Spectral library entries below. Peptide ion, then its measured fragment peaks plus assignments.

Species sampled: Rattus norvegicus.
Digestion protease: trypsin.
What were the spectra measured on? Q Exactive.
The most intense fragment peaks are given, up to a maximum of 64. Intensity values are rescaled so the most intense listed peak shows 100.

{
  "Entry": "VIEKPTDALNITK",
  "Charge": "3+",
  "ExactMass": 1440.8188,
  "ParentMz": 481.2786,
  "mz": [973.527, 972.546, 953.442, 924.448, 875.472, 811.377, 774.429, 725.388, 691.316, 690.325, 659.399, 612.295, 589.351, 588.344, 494.160, 475.292, 385.174, 314.135, 279.117, 265.116, 258.143, 251.122, 248.161, 240.135, 228.135, 226.119, 222.124, 219.148, 216.112, 215.139, 213.158, 206.099, 202.086, 198.124, 185.164, 175.118, 147.113, 144.081, 136.075, 130.086, 129.102, 120.081],
  "h": [15, 35, 5, 6, 7, 13, 7, 8, 6, 13, 6, 8, 12, 10, 7, 10, 5, 6, 5, 23, 6, 12, 15, 31, 8, 26, 6, 11, 9, 9, 10, 6, 6, 5, 47, 11, 18, 28, 54, 12, 100, 27],
  "label": ["", "y9", "", "", "y8", "", "y7", "", "", "", "y6", "int. PTDALN", "", "", "", "y4", "", "int. PTD", "", "", "", "", "y2", "", "", "", "", "", "", "", "b2", "", "", "", "a2", "", "y1", "", "", "y1-NH3", "y1-H2O", ""]
}
Confidence: 0.99